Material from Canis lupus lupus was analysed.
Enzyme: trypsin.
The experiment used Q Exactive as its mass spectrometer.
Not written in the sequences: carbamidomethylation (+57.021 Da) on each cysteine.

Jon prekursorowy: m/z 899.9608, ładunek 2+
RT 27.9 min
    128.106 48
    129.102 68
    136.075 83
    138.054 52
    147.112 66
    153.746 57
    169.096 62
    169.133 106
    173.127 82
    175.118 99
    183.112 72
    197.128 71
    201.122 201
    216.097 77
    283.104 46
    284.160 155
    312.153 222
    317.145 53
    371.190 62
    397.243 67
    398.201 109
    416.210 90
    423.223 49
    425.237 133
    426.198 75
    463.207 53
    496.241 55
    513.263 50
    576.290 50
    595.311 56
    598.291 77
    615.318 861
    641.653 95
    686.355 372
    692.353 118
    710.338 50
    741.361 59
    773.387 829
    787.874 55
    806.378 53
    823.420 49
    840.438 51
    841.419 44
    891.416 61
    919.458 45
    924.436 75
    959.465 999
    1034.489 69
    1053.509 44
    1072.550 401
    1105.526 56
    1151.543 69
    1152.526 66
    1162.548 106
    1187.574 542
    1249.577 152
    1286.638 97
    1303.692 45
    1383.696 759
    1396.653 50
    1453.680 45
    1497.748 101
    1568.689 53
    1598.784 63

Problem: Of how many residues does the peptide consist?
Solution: It has 17 residues.

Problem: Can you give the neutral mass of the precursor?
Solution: 1797.907 Da, where the mass equals 2 times (m/z − 1.00728).

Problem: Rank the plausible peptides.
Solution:
  VTTNPVDLWSAPGSQAR (very high, 99%)

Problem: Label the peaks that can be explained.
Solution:
ion	m/z
y1	175.118
y6	615.318
y7	686.355
y8	773.387
y9	959.465
y10	1072.550
y11	1187.574
y12	1286.638
y13	1383.696
y13²⁺	692.353
y14	1497.748
y15	1598.784
b2	201.122
b4	416.210
b5	513.263
b8	840.438
y6-NH3	598.291
y16-H2O²⁺	841.419
b2-H2O	183.112
b3-H2O	284.160
b4-H2O	398.201
b5-NH3	496.241
b6-NH3	595.311
b7-NH3	710.338
b8-NH3	823.420
a2	173.127
int(AP)	169.096
int(PV-CO)	169.133
int(PV)	197.128
int(TN)	216.097
int(PVD)	312.153
int(TTN)	317.145
int(PVDL)	425.237
int(NPVD)	426.198

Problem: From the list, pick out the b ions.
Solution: b2, b4, b5 and b8.

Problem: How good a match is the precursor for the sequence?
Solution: The theoretical value, m/z 899.9578, yields a relative error of +3.4 ppm.

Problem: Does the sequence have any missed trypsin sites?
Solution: None present.

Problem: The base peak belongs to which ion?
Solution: m/z 959.465 corresponds to y9, i.e. the last 9 residues (WSAPGSQAR), charge 1+.